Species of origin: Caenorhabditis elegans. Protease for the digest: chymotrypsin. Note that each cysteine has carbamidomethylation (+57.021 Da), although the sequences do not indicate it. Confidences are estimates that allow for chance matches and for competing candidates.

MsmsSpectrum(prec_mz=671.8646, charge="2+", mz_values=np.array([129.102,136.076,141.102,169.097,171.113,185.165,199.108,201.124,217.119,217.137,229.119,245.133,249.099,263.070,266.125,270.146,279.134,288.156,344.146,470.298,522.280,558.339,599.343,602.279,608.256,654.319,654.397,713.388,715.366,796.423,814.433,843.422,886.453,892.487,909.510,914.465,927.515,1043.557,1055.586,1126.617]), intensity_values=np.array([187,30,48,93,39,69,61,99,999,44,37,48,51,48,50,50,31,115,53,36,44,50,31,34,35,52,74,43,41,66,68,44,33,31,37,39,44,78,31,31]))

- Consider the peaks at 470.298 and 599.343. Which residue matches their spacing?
  Observed 129.045, residue mass 129.043, matched to glutamate (E).

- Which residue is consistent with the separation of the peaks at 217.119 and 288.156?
  The difference is 71.037, which corresponds to alanine (A), residue mass 71.037.

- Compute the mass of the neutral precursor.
  1341.715 Da, where the mass equals 2 times (m/z − 1.00728).

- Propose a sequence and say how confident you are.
    VLKEENTIQAPT | very high, 99%

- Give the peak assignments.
  AP-CO internal at 141.102, AP internal at 169.097, a2 at 185.165, y2-H2O at 199.108, y2 at 217.119, y3-H2O at 270.146, y3 at 288.156, b4 at 470.298, b5 at 599.343, b6 at 713.388, b7-H2O at 796.423, b7 at 814.433, b8-H2O at 909.510, b8 at 927.515, b9 at 1055.586, b10 at 1126.617

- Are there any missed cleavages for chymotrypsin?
  1 left uncut: after L2.

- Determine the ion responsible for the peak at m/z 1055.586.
  m/z 1055.586 is b9: the first 9 residues (VLKEENTIQ), charge 1+.

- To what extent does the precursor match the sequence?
  By calculation the m/z is 671.8643, which means an error of +0.5 ppm.